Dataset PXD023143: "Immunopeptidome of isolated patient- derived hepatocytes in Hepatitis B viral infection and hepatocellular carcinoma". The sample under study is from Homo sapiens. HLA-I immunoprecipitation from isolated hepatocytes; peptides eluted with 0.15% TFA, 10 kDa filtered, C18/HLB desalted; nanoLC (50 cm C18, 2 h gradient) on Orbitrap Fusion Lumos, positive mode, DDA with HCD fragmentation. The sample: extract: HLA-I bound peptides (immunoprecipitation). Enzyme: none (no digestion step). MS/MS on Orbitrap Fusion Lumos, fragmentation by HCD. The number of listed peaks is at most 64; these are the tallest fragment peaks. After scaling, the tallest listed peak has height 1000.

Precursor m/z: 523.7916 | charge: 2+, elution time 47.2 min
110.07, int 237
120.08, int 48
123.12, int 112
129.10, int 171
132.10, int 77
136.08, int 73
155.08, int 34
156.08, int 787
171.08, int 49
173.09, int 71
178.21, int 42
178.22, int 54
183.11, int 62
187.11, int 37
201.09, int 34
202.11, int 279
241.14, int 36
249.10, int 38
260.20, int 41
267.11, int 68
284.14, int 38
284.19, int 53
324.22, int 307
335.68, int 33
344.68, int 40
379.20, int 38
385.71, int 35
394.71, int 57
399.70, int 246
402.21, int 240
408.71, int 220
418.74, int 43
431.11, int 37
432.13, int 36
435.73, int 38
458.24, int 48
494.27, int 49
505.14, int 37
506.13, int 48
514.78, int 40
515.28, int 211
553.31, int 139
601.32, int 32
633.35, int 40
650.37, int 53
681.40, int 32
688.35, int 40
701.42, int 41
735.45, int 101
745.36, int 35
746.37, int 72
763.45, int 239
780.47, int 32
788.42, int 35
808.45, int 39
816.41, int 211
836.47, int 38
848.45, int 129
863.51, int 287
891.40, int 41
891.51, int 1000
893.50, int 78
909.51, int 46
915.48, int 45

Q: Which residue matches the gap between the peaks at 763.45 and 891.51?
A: The gap comes to 128.06. The residue that fits is glutamine (Q), residue mass 128.06.

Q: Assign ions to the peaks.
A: 891.51 (b8+), 156.08 (y1+), 863.51 (a8+), 763.45 (b7+), 110.07 (immonium H), 515.28 (parent-NH3++), 553.31 (b5+), 735.45 (a7+), 267.11 (y2-NH3+), 183.11 (a2+), 494.27 (y4+), 418.74 (y7++), 514.78 (parent-H2O++), 836.47 (y7+), 284.14 (y2+), 379.20 (b4-H2O+), 187.11 (internal VS)

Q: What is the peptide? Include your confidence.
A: [Gln->pyro-Glu]-QVSVRPLQH
Match probability: 99%
Alternative assignments: none

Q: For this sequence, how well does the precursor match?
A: With a calculated m/z of 523.7907, the error comes to +1.7 ppm.

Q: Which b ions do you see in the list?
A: b5, b7 and b8.